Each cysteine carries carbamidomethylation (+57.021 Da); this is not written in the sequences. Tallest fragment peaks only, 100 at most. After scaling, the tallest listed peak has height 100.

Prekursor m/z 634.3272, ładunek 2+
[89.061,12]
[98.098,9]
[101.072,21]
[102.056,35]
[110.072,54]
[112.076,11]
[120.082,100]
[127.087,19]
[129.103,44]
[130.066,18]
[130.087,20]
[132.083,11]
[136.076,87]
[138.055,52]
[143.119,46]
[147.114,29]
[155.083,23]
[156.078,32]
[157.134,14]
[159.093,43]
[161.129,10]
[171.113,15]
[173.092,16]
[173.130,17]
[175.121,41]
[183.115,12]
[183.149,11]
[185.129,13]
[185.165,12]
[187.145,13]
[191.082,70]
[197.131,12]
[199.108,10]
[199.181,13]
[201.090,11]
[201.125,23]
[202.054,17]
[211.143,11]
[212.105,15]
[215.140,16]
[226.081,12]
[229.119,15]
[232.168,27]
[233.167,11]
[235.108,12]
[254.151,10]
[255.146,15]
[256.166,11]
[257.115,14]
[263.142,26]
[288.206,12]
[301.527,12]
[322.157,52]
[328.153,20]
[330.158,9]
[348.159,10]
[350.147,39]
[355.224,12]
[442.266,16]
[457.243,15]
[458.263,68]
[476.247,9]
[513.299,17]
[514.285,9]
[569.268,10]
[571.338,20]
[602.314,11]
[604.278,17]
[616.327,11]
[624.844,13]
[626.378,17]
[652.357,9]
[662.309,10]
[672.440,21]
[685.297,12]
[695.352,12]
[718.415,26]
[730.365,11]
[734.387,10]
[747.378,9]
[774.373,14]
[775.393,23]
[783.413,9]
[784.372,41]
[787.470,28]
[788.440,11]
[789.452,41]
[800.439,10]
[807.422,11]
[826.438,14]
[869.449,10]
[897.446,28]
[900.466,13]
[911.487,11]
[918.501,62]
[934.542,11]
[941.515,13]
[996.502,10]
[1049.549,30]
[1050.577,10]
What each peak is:
  102.06 Imm-E
  120.08 Imm-F
  129.10 y1-H2O
  130.09 y1-NH3
  136.08 Imm-Y
  147.11 y1
  159.09 Imm-W
  201.13 y2-NH3
  322.16 a2
  348.16 internal EAF
  350.15 b2
  458.26 y4
  571.34 y5
  718.42 y6
  789.45 y7
  900.47 y8-H2O
  918.50 y8
Call: YWEAFLPE(+14.02)AK
Probability: 0.50
Other contenders: YWEAFLPEAK(+14.02), 0.20

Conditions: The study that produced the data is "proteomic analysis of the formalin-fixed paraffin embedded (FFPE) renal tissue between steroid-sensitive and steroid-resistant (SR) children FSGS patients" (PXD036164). Organism: Homo sapiens. Experimental condition: material: kidney biopsy, formalin-fixed paraffin-embedded; clinical group: focal segmental glomerulosclerosis (children). The digesting enzyme was trypsin. How were the spectra acquired? On Q Exactive HF, using HCD.